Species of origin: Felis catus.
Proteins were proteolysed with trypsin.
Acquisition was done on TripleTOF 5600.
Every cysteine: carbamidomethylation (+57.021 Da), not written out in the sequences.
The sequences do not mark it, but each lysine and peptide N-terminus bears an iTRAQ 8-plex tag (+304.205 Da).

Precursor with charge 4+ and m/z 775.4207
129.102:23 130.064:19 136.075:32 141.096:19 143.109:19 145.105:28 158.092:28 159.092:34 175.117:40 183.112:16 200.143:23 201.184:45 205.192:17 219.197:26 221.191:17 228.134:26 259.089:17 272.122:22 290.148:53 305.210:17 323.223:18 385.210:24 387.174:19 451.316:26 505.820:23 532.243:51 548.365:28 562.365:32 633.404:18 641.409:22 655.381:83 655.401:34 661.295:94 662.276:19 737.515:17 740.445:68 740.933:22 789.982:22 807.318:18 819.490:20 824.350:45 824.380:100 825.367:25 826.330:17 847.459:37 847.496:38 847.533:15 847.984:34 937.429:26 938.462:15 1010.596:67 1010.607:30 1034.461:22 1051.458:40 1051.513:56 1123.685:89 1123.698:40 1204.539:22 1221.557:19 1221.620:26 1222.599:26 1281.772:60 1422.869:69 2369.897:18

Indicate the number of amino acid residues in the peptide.
Peptide length = 22 residues.

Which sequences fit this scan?
KGSELWLGVDALGLNIYEQNDR (0.99)

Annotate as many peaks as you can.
[(175.117, "y1 +R"), (290.148, "y2 +D"), (532.243, "y4 +QN"), (661.295, "y5 +E"), (824.350, "y6 +Y"), (937.429, "y7 +I"), (737.515, "b1 +K"), (1010.607, "b4 +GSE"), (1123.698, "b5 +L"), (655.381, "b6++ +W"), (1422.869, "b7 +L"), (740.445, "b8++ +G"), (789.982, "b9++ +V"), (847.496, "b10++ +D"), (158.092, "y1-NH3"), (807.318, "y6-NH3"), (1034.461, "y8-NH3"), (1204.539, "y10-NH3"), (385.210, "LGVD internal"), (136.075, "Imm-Y"), (159.092, "Imm-W")]

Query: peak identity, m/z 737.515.
The peak at m/z 737.515 belongs to b1, i.e. the first residue (K), charge 1+.